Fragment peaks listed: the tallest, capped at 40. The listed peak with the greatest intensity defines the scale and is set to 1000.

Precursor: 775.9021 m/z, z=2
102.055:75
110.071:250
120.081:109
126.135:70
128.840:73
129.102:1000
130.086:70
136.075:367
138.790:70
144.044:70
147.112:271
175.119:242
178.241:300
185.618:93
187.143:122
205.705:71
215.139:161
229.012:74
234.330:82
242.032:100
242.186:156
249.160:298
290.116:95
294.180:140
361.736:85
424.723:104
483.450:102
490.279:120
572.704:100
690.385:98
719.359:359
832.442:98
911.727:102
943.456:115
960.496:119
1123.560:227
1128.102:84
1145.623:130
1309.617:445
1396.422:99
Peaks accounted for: 1309.617 y10, 136.075 Imm-Y, 719.359 b6, 175.119 y1, 1123.560 y8, 242.186 b2, 490.279 y3, 960.496 y7, 943.456 y7-NH3, 832.442 b7
Candidates:
  LKADYQINDW(+15.99)LR: 0.70
  other: 0.30
Neutral mass: 1549.790 Da

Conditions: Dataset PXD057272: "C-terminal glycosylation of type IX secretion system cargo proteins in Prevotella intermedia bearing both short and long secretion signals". This sample is of Prevotella intermedia ATCC 25611 = DSM 20706 origin. Protease for the digest: trypsin. Spectra were acquired on Orbitrap Fusion Lumos.